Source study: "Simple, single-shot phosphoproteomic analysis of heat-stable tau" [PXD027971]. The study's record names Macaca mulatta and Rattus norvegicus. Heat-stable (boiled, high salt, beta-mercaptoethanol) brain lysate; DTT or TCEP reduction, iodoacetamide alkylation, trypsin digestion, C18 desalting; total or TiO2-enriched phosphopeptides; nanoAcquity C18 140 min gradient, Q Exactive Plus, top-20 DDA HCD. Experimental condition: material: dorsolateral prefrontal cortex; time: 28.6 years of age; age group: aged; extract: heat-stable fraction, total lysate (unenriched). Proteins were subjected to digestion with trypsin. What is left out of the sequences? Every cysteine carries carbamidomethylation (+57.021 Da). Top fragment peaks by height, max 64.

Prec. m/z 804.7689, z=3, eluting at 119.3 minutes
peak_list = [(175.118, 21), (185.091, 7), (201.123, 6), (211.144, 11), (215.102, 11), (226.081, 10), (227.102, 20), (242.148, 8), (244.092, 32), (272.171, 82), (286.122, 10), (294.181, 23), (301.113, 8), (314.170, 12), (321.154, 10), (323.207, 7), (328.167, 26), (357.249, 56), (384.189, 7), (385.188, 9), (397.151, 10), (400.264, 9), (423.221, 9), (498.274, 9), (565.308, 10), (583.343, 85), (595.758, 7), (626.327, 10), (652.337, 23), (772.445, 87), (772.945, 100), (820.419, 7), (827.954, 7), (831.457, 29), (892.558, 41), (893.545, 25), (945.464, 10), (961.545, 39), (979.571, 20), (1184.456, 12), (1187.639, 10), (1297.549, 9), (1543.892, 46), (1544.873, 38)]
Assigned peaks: {"b2-H2O": 226.081, "b2": 244.092, "internal GPM": 286.122, "b3": 301.113, "internal PPK": 323.207, "internal PMV": 328.167, "y3": 357.249, "internal GPMV": 385.188, "internal VPEP": 423.221, "internal PPKNQ": 565.308, "y5": 583.343, "internal PPKNQS": 652.337, "y14++": 772.445, "y14++ isotope": 772.945, "y15-NH3++": 827.954, "y8": 892.558, "y9": 979.571, "y14": 1543.892}
Hits:
1. DQGPMVLQPPKNQSPIVPEPLK: 90%
Modified residues: none
Elemental formula: C108H178N28O32S
Monoisotopic mass: 2411.2883 Da
Intensity explained: 57%
Backbone bonds with an ion: 7 of 21
Precursor neutral mass: 2411.285 Da
Order taken from the database: D1-Q2, P4-Q8, P9-Q13, P15-V17, P18-E19, P20-K22